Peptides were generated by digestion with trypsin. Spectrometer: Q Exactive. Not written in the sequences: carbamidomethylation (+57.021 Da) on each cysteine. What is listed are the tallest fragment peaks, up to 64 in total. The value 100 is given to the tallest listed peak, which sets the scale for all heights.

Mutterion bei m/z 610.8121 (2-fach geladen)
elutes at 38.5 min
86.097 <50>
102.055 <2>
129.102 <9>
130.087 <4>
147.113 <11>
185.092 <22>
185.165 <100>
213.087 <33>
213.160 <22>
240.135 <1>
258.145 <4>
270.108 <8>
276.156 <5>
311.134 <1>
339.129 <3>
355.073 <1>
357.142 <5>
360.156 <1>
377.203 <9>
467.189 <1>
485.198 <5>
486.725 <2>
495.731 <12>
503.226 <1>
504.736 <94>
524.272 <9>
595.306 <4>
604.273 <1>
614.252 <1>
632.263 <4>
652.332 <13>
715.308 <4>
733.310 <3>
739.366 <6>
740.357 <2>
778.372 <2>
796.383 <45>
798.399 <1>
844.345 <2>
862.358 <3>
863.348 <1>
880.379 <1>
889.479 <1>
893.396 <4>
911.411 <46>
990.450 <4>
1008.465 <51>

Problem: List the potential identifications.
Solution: VIPDGSGAFTEK
Chance of being right: 99%

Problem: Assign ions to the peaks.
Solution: {"86.097": "L/I immonium", "102.055": "E immonium", "129.102": "y1-H2O", "130.087": "y1-NH3", "147.113": "y1", "185.092": "PD-CO internal", "185.165": "a2", "213.087": "PD internal", "213.160": "b2", "258.145": "y2-H2O", "270.108": "PDG internal", "276.156": "y2", "357.142": "PDGS internal", "377.203": "y3", "485.198": "PDGSGA internal", "495.731": "y10-H2O²⁺", "504.736": "y10²⁺", "524.272": "y4", "595.306": "y5", "652.332": "y6", "739.366": "y7", "778.372": "y8-H2O", "796.383": "y8", "893.396": "y9-H2O", "911.411": "y9", "990.450": "y10-H2O", "1008.465": "y10"}

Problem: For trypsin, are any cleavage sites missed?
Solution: There are none.

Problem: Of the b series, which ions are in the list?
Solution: b2.

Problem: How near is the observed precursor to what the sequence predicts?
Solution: Against the calculated m/z of 610.8115, the error is +1.0 ppm.